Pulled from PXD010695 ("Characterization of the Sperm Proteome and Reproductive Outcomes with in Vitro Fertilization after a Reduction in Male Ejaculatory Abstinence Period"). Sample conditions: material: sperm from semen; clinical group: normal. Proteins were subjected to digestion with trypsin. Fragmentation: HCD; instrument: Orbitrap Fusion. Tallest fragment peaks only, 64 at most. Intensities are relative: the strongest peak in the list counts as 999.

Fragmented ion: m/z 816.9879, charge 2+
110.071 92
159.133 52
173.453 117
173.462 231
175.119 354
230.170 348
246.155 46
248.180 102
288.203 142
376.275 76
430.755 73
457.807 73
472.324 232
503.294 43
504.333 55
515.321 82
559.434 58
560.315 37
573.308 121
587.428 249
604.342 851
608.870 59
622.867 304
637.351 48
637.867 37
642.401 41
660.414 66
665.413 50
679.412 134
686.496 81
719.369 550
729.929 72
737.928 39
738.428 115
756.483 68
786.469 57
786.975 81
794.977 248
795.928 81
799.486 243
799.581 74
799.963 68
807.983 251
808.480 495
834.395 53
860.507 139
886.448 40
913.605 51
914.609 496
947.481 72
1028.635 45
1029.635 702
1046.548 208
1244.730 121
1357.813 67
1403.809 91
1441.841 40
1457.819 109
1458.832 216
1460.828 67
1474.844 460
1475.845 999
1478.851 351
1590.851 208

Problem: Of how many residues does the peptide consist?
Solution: It has 10 residues.

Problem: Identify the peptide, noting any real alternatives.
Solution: (tmt)-K(tmt)VIDDTNITR - 99%

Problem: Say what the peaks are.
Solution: 175.119 y1 | 230.170 whole tag | 503.294 y4 | 515.321 b5 2+ | 559.434 a1 | 587.428 b1 | 604.342 y5 | 622.867 b7 2+ | 679.412 b8 2+ | 686.496 b2 | 719.369 y6 | 729.929 b9 2+ | 799.581 b3 | 807.983 precursor-H2O 2+ | 808.480 precursor-NH3 2+ | 834.395 y7 | 914.609 b4 | 947.481 y8 | 1029.635 b5 | 1046.548 y9 | 1244.730 b7 | 1357.813 b8 | 1441.841 b9-NH3